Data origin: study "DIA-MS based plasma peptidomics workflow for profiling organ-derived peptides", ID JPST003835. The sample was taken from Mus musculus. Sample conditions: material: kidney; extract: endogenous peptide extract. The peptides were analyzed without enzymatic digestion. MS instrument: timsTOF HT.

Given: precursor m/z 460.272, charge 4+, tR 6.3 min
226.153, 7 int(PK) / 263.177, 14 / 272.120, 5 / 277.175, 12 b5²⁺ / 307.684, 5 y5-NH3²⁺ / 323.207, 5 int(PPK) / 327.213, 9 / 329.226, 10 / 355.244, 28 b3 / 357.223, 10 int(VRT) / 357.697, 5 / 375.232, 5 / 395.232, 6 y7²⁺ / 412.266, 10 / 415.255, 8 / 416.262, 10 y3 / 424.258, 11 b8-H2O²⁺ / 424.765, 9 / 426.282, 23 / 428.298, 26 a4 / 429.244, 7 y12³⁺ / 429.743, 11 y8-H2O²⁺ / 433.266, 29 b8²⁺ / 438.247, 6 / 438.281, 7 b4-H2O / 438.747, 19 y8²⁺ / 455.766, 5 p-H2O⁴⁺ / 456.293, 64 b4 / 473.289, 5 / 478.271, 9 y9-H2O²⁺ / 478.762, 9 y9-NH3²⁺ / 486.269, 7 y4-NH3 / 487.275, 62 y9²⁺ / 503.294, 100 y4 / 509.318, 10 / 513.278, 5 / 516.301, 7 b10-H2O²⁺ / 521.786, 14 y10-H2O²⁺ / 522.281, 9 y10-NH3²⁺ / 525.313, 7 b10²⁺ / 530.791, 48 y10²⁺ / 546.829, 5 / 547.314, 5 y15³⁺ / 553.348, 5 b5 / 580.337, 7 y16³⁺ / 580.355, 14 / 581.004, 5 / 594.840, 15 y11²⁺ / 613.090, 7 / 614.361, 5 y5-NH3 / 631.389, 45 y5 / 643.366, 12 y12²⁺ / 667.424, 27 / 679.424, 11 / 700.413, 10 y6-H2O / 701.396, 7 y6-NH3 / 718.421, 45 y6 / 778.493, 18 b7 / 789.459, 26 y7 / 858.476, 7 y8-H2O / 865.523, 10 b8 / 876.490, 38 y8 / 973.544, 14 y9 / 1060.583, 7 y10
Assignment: VVRTPPKSPSASKSRLQ
Assignment confidence: 99%
Modified residues: none
Intensity explained: 81%
Bonds covered: 14 of 16
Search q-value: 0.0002
Source protein: Microtubule-associated protein tau (Mapt, P10637)
Species: Mus musculus